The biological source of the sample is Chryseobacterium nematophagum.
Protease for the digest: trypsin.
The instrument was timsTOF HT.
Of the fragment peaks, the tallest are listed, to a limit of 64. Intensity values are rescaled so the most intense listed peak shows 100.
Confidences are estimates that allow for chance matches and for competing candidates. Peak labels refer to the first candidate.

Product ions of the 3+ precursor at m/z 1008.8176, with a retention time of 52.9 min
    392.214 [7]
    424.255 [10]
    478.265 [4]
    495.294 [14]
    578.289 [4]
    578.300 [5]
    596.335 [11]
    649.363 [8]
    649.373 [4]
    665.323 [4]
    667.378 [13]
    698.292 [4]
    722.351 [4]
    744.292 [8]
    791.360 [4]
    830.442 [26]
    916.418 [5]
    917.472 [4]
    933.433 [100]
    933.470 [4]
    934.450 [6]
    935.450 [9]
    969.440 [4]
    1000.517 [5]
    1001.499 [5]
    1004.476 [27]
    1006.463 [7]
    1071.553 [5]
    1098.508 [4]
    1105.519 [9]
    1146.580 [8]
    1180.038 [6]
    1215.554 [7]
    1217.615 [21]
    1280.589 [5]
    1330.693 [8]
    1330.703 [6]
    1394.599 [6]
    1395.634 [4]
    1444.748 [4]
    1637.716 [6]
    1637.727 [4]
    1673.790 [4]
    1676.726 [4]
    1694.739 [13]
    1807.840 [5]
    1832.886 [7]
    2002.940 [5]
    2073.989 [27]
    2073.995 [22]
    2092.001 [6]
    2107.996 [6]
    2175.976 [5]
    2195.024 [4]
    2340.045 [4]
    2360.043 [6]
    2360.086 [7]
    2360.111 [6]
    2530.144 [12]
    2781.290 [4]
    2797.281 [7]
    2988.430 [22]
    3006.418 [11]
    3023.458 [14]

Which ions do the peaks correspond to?
392.214 y4, 578.289 y5, 665.323 y6, 722.351 y7, 933.433 y9, 1004.476 y10, 1105.519 y11, 1394.599 y14, 1637.716 y16, 1694.739 y17, 1807.840 y18, 2107.996 y22, 2195.024 y23, 2530.144 y26, 2797.281 y29, 424.255 b4, 495.294 b5, 596.335 b6, 667.378 b7, 830.442 b8, 917.472 b9, 1146.580 b12, 1217.615 b13, 1330.703 b14, 1444.748 b16, 1832.886 b19, 2092.001 b22, 2360.111 b25, 916.418 y9-NH3, 1676.726 y17-H2O, 2340.045 y24-H2O, 478.265 b5-NH3, 649.363 b7-H2O, 1000.517 b10-H2O, 1001.499 b10-NH3, 1071.553 b11-H2O, 2002.940 b21-H2O, 2073.989 b22-H2O

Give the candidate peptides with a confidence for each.
INPVATAYSTAGAIGGWDSSTAPNGSWSASK
Certainty: secure, 99%

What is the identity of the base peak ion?
At m/z 933.433: y9, corresponding to the last 9 residues (PNGSWSASK), charge 1+.